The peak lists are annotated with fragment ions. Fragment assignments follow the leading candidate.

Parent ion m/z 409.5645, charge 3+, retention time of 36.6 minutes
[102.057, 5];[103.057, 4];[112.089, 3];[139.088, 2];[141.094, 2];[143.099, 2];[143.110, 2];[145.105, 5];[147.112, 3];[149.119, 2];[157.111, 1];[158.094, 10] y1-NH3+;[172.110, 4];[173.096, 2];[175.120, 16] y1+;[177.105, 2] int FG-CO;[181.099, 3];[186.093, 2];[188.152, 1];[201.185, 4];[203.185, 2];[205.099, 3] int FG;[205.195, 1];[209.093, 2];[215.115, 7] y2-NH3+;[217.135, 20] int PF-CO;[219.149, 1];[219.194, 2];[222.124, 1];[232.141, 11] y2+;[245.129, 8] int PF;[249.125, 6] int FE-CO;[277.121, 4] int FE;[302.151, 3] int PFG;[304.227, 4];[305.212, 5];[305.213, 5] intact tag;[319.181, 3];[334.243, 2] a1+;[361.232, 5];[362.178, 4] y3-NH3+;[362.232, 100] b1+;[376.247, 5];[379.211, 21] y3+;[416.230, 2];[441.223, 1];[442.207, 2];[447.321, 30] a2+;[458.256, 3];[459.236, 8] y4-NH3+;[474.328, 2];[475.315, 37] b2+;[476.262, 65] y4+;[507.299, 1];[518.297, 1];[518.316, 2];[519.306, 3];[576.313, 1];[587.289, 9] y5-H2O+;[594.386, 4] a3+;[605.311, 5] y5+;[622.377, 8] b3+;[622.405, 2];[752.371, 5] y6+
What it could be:
1) [iTRAQ8plex]-GIFEPFGR | very high, 99%
Formula: C51[13C]7H87N14[15N]O14; Error: -3.7 ppm; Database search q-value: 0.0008; Precursor neutral mass: 1225.672 Da; Stretches of unproven order: none

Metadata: Species sampled: Felis catus. Recorded for this sample: time: 7 days post-infection. Enzyme: trypsin. Instrument of acquisition: TripleTOF 5600.